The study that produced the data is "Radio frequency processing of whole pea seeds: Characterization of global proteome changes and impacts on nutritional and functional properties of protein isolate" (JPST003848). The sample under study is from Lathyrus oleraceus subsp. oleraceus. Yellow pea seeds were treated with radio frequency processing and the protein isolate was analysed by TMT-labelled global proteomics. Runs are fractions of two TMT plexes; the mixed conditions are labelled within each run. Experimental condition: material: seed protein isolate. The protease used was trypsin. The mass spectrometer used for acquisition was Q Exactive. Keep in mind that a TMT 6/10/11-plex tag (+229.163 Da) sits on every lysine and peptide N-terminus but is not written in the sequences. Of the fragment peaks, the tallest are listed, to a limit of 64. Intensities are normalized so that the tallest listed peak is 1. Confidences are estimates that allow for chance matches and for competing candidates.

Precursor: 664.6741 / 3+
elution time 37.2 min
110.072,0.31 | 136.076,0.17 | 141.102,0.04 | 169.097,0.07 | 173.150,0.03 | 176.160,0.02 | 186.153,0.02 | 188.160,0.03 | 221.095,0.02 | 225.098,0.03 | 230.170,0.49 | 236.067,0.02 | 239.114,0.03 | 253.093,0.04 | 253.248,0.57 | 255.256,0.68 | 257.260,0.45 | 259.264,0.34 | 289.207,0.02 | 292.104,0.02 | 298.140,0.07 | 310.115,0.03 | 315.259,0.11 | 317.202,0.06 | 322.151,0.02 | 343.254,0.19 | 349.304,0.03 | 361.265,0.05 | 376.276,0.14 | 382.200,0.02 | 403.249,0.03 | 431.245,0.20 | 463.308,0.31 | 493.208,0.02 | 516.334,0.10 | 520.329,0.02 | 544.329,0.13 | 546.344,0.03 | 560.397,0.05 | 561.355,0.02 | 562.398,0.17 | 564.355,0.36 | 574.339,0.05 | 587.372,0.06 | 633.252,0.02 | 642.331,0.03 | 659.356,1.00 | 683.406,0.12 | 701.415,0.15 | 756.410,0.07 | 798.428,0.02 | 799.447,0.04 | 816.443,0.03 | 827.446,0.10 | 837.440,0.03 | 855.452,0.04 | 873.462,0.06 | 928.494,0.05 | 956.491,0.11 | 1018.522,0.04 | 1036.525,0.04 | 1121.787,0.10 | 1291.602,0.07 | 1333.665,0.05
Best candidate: SNLDPAEYGDHTSK [almost certain, 99%]
Modified residues: only the fixed ones | Theoretical neutral mass: 1991.0002 Da | Mass error: +0.1 ppm | Bonds covered: 13 of 13 | Measured neutral mass: 1991.000 Da
Annotated peaks:
  110.072 imm H
  136.076 imm Y
  141.102 internal-PA-CO
  169.097 internal-PA
  225.098 internal-DH-CO
  230.170 tag ion
  239.114 internal-HT
  253.093 internal-DH
  289.207 a1
  298.140 internal-PAE
  310.115 internal-GDH
  317.202 b1
  376.276 y1
  403.249 a2
  431.245 b2
  463.308 y2
  516.334 a3
  544.329 b3
  546.344 y3-H2O
  564.355 y3
  633.252 internal-PAEYGD
  642.331 b4-NH3
  659.356 b4
  683.406 y4-H2O
  701.415 y4
  756.410 b5
  798.428 y5-H2O
  799.447 a6
  816.443 y5
  827.446 b6
  855.452 y6-H2O
  873.462 y6
  928.494 a7
  956.491 b7
  1018.522 y7-H2O
  1036.525 y7
  1291.602 b10
  1333.665 y10